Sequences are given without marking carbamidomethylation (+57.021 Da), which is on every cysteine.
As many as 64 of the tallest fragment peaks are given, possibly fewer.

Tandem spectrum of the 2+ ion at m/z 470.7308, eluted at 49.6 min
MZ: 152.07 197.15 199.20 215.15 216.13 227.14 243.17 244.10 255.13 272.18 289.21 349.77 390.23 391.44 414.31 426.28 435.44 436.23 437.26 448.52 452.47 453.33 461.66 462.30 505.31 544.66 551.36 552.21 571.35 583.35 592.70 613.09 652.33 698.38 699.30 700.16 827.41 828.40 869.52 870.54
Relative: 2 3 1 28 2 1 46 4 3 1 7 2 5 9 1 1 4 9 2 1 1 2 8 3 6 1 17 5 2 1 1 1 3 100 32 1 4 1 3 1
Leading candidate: LEFDFGGR (very strong, 99%)
Theoretical neutral mass: 939.4450 Da
From protein: DNA-directed RNA polymerase subunit beta' (rpoC, A0A9X5LVD1)
Protein positions: 1068-1075
Organism: Cutibacterium granulosum
Neutral mass: 939.447 Da
Order not fixed by the main ion series: G6-R8
Identified fragments: [(215.15, "a2 or y2-NH3"), (243.17, "b2"), (289.21, "y3"), (349.77, "y6^2+"), (390.23, "b3"), (436.23, "y4"), (437.26, "y4 isotope"), (505.31, "b4"), (551.36, "y5"), (552.21, "y5 isotope"), (652.33, "b5"), (698.38, "y6"), (699.30, "y6 isotope"), (827.41, "y7"), (828.40, "y7 isotope")]

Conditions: Species sampled: Cutibacterium granulosum DSM 20700. Digestion enzyme: trypsin. The spectra come from Orbitrap Fusion Lumos, and fragmentation was by CID. MS2 resolution: low (0.5 m/z tolerance).